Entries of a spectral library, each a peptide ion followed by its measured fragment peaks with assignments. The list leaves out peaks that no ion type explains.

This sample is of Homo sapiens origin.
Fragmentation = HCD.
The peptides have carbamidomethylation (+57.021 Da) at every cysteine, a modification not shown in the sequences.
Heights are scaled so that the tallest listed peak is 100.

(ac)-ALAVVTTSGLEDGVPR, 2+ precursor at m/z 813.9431
171.113	1	int(AV)
175.120	7	y1
227.140	44	b2
255.145	5	y2-NH3
270.183	2	a3
272.173	47	y2
298.177	100	b3
369.252	2	a4
371.240	2	y3
397.246	66	b4
428.262	24	y4
496.315	20	b5
543.293	10	y5
579.355	5	b6-H2O
597.364	6	b6
672.334	8	y6
680.400	12	b7-H2O
767.432	6	b8-H2O
785.419	7	y7
824.460	2	b9-H2O
842.438	30	y8
929.472	27	y9
1030.519	23	y10
1131.567	47	y11
1230.640	37	y12
P(correct): 0.99

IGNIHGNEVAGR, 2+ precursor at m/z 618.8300
110.072	16	H immonium
158.094	4	y1-NH3
171.114	7	b2
175.120	6	y1
195.089	4	int(HG)
232.142	5	y2
251.152	6	int(IH)
285.158	46	b3
303.180	9	y3
402.248	13	y4
411.206	4	y8-H2O^2+
411.705	4	y8-H2O^2+ M+1
420.212	40	y8^2+
422.219	6	int(GNIH)
459.234	4	b9-NH3^2+
476.754	5	y9^2+
507.308	11	a5
531.291	5	y5
535.303	8	b5
562.289	12	y11^2+
610.319	9	p-NH3^2+
645.335	15	y6
685.331	6	y7-NH3
702.358	100	y7
822.398	5	y8-NH3
839.418	84	y8
952.495	6	y9
P(correct): 0.99